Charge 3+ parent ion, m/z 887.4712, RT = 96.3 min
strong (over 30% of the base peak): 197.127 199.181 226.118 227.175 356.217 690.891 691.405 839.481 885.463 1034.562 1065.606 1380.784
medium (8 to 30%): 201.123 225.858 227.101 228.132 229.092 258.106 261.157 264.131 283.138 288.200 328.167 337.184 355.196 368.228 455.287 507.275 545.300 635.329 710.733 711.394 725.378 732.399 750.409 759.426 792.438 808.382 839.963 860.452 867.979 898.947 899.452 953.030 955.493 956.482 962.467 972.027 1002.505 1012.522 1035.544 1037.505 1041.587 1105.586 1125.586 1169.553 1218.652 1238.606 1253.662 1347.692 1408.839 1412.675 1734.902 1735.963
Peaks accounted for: y2 (288.200); y4 (545.300); y6 (759.426); y16^2 (972.027); y8 (1034.562); y9 (1105.586); y10 (1218.652); y11 (1347.692)
Proposed sequence: AINNSFAPEKLQELAFQTIQEIR (prob. 0.90)
Chemical formula: C119H190N32O37
Theoretical neutral mass: 2659.3970 Da
Precursor mass error: -2.0 ppm
Explained intensity: 13%
Bond coverage: 8 of 22
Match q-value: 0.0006
Protein's organism: Homo sapiens
Measured neutral mass: 2659.392 Da

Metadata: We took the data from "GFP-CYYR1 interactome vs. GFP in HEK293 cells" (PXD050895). Material from Homo sapiens was analysed. The sample: strain: HEK293; material: cell lysate; extract: GFP-Trap affinity pull-down. The sample was digested using trypsin. The peptide ions were fragmented by HCD; the mass spectrometer was Q Exactive HF-X.